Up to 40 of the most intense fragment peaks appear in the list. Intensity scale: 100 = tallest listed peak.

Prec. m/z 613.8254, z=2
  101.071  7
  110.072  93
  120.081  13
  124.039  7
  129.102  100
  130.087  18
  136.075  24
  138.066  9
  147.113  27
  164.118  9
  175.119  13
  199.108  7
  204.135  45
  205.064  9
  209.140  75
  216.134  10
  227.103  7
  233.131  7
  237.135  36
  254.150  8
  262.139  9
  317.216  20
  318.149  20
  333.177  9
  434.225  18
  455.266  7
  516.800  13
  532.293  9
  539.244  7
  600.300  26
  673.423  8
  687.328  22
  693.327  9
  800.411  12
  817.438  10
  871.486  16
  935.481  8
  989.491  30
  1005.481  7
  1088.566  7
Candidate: YKDM(ox)GTVVLGK 99%
Modified residues: oxidation on M4; Chemical formula: C54H91N13O17S; Error: -1.2 ppm; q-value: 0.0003
Interpreted peaks:
mz,ion
147.113,y1+
204.135,y2+
317.216,y3+
673.423,y7+
935.481,y9+
532.293,y10++
129.102,y1-H2O+
130.087,y1-NH3+
871.486,y9-CH4SO+
136.075,immonium Y

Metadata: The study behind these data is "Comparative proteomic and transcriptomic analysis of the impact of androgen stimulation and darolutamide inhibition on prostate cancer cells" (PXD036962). Organism of origin: Homo sapiens. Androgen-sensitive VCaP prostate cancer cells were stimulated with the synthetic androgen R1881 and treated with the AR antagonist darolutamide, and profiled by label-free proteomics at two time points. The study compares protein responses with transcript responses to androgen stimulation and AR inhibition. Sample details: strain: VCaP; material: prostate cancer cell line. Proteins were proteolysed with trypsin. Fragmentation was carried out by HCD, with Q Exactive Plus as the instrument.